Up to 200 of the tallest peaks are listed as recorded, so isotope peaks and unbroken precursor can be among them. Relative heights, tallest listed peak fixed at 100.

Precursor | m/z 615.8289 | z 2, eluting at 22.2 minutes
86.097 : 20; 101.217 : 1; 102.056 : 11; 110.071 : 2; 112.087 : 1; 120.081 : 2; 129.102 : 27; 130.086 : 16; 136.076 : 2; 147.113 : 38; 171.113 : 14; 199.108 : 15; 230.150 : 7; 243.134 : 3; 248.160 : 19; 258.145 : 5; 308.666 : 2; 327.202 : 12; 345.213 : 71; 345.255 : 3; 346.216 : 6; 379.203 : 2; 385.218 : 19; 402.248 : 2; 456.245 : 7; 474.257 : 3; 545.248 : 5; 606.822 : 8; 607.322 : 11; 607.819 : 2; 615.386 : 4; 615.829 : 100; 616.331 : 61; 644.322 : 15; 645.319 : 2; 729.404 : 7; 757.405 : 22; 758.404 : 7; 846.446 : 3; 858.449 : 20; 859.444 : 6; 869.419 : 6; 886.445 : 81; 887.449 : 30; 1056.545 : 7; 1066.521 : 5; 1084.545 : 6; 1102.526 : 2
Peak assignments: 86.097 (imm(L/I)) | 102.056 (imm(E)) | 112.087 (imm(R-NH3)) | 129.102 (y1-H2O) | 130.086 (y1-NH3) | 147.113 (y1) | 171.113 (internal PT-CO) | 199.108 (internal PT) | 230.150 (y2-H2O) | 243.134 (internal LE) | 248.160 (y2) | 327.202 (y3-H2O) | 345.213 (y3) | 346.216 (y3 isotope) | 379.203 (b6 2+) | 385.218 (b3) | 456.245 (y4-H2O) | 474.257 (y4) | 545.248 (b4) | 606.822 (p-H2O 2+) | 607.322 (p-NH3 2+) | 607.819 (p-NH3 2+ isotope) | 615.829 (p 2+) | 616.331 (p 2+ isotope) | 644.322 (b5) | 729.404 (a6) | 757.405 (b6) | 758.404 (b6 isotope) | 846.446 (y7) | 858.449 (a7) | 869.419 (b7-NH3) | 886.445 (b7) | 887.449 (b7 isotope) | 1056.545 (y9-H2O) | 1066.521 (b9-H2O) | 1084.545 (b9)
Putative peptide: RLDC(+57.02)VLEPTK
Match confidence: very strong, 99%
Molecular formula: C52H91N15O17S
Calculated monoisotopic mass: 1229.6438 Da
Precursor error: -0.5 ppm
Explained intensity: 95%
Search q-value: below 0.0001
Species: Caulobacter vibrioides
Neutral mass: 1229.643 Da
Order not fixed by the main ion series: R1-D3

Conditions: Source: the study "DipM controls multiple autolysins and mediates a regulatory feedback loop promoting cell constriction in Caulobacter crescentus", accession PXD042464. Species sampled: Caulobacter vibrioides. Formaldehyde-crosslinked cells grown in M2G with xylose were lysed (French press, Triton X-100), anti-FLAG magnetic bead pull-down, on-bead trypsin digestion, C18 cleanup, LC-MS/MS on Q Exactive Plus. Sample conditions: strain: NA1000 derivative; material: cells; extract: anti-FLAG co-immunoprecipitation after formaldehyde crosslinking. Digestion protease: trypsin. The mass spectrometer used was Q Exactive Plus, with HCD as the fragmentation method.